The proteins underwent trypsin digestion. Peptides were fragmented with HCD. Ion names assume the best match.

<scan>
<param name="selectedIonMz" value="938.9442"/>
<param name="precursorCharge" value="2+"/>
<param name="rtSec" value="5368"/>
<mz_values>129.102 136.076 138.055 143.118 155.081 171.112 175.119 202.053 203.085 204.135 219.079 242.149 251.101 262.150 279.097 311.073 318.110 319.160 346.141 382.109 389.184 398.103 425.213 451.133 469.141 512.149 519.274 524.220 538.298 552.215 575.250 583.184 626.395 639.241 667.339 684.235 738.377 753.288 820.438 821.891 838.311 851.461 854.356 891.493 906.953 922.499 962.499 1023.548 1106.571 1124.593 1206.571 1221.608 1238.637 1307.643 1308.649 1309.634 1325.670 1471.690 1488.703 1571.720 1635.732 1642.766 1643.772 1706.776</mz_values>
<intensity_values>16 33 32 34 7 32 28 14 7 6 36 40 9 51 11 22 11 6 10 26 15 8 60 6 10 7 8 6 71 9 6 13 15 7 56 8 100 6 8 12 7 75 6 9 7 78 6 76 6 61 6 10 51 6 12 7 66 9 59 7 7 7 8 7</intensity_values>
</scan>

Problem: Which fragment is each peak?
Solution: y1 +R 175.119; y2 +S 262.150; y3 +Y 425.213; y4 +L 538.298; y5 +E 667.339; y6 +A 738.377; y7 +I 851.461; y8 +A 922.499; y9 +T 1023.548; y10 +T 1124.593; y11 +N 1238.637; y12 +S 1325.670; y13 +M(+31.99) 1488.703; y14 +M(+15.99) 1635.732; y15 +A 1706.776; b2 +AV 171.112; b3 +A 242.149; b4 +M(+15.99) 389.184; b5 +M(+31.99) 552.215; b6 +S 639.241; b7 +N 753.288; y11-17 1221.608; y12-17 1308.649; y15-64 1642.766; b6-64 575.250; a2 143.118; a5 524.220; AM(+15.99) internal 219.079; YS internal 251.101; M(+15.99)M(+31.99) internal 311.073; AM(+15.99)M(+31.99) internal 382.109; M(+15.99)M(+31.99)S internal 398.103; AM(+15.99)M(+31.99)S internal 469.141; M(+15.99)M(+31.99)SN internal 512.149; imm. Y 136.076; y15-64 isotope 1643.772

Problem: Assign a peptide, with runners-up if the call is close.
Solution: AVAM(+15.99)M(+31.99)SNTTAIAELYSR
Chance of being right: 90%
Other candidates: none close

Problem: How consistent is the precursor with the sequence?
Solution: Theoretical m/z 938.9426; mass error +1.7 ppm.

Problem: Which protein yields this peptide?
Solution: Tubulin/FtsZ 2-layer sandwich domain-containing protein (PANT1444_LOCUS2142, A0A7S0HDG0, Phaeocystis antarctica), residues 41 to 57.